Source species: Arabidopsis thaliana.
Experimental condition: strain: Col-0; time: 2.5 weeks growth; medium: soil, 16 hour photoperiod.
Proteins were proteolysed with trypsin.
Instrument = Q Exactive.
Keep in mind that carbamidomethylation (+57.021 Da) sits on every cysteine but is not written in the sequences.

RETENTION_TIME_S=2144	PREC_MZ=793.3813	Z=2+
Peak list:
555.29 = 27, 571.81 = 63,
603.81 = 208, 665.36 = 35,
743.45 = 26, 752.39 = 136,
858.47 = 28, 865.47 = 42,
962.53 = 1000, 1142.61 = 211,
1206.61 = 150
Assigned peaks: y5 at 665.36; y6 at 752.39; y7 at 865.47; y8 at 962.53; y9^2 at 555.29; y10 at 1206.61; y10^2 at 603.81; y10-CH4SO at 1142.61; y10-CH4SO^2 at 571.81
Hits:
  YSEPM[Oxidation]PLSTELFR 99%
Monoisotopic mass: 1584.7494 Da; Share of listed intensity explained: 97%; Bonds covered: 6 of 12; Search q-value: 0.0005; Observed mass: 1584.748 Da; Stretches of unproven order: Y1-E3, T9-R13